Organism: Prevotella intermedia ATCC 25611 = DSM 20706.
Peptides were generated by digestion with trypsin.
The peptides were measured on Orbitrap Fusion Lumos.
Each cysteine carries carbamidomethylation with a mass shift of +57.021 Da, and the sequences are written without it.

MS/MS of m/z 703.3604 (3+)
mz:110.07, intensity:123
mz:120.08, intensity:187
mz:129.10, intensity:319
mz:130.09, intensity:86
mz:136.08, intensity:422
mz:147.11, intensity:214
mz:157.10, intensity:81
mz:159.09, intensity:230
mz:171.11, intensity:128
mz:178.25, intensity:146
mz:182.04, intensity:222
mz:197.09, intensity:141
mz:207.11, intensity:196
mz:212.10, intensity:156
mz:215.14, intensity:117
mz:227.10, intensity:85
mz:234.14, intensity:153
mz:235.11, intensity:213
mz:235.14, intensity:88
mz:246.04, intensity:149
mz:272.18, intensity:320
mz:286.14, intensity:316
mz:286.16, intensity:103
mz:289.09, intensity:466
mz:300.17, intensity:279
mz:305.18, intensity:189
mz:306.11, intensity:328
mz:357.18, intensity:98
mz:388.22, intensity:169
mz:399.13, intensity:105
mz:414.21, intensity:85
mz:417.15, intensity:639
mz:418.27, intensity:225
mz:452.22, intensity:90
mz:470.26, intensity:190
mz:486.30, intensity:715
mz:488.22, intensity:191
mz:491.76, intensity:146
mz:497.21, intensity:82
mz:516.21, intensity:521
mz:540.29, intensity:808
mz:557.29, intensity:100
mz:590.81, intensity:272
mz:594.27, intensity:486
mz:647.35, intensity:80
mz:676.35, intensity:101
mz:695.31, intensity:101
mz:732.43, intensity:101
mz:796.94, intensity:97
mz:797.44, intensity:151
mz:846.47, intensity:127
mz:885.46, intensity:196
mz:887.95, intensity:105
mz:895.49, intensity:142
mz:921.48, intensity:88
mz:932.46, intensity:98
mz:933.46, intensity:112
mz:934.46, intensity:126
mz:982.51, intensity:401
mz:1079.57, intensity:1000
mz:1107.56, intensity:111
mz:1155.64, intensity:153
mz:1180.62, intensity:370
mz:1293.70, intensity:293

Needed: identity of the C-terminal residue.
Lysine (K).

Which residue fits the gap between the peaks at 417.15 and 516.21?
Spacing 99.06 -> valine (V), residue mass 99.07.

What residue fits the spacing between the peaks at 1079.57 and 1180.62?
They sit 101.05 apart, and that matches threonine (T) (residue mass 101.05).

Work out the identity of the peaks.
y9 at 1079.57, y9^2 at 540.29, y4 at 486.30, b3 at 417.15, b4 at 516.21, int. PPHFD at 594.27, b2 at 289.09, y8 at 982.51, y10 at 1180.62, int. WI-28 at 272.18, y1-18 at 129.10, y11 at 1293.70, int. WI at 300.17, y10^2 at 590.81, imm. W at 159.09, y1 at 147.11, y7 at 885.46, a4 at 488.22, imm. F at 120.08, int. PN at 212.10, y13^2 isotope at 797.44, y8^2 at 491.76, y14^2 at 846.47, imm. H at 110.07, int. IT at 215.14, b3-18 at 399.13, int. VW at 286.16, y13^2 at 796.94, b4-64 at 452.22, y4-17^2 at 235.14, y1-17 at 130.09, int. QVW at 414.21, int. PHFD at 497.21, y11^2 at 647.35

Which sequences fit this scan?
[Delta:H(2)C(2)]-DM[Oxidation]QVWIITPPHFDPNKK [0.85]